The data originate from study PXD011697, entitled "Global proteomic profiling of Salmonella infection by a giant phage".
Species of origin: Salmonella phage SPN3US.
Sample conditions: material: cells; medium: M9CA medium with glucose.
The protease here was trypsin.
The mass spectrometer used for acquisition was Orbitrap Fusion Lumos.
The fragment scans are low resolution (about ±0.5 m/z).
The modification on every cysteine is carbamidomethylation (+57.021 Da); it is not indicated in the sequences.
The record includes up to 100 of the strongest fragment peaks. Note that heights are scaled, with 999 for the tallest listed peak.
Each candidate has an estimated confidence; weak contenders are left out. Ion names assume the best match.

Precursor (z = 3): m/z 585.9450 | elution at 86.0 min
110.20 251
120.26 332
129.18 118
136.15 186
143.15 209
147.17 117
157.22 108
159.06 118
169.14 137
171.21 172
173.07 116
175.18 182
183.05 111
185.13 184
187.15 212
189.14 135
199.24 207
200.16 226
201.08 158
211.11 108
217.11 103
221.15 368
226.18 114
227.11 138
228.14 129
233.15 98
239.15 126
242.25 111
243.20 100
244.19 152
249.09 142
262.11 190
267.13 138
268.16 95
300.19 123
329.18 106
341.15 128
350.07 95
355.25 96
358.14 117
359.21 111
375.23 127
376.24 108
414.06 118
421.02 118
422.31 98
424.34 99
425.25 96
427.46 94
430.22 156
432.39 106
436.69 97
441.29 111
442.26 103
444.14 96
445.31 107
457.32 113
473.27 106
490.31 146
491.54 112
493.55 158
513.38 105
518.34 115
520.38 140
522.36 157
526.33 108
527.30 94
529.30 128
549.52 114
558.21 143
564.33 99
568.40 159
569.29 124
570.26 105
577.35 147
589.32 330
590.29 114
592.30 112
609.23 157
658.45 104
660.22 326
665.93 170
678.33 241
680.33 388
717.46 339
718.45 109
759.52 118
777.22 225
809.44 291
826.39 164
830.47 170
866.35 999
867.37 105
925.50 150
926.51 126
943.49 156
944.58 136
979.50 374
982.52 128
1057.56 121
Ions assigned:
- 175.18: y1+ +R
- 262.11: y2+ +S
- 609.23: y4+ +W(diox)E
- 680.33: y5+ +A
- 809.44: y6+ +E
- 866.35: y7+ +G
- 979.50: y8+ +I
- 490.31: y8++
- 249.09: b2+ +TF
- 678.33: b7+
- 244.19: y2-H2O+
- 592.30: y4-NH3+
- 589.32: b6-H2O+
- 221.15: a2+
- 120.26: F immonium
- 590.29: b6-H2O+ isotope
- 867.37: y7+ isotope
First choice: TFTDAAAVIGEAW(diox)ESR (prob. 0.85); else other (prob. 0.15)
Molecular formula: C76H114N20O28
Observed mass: 1754.813 Da
Order taken from the database: T1-F2, T3-A7, W13-E14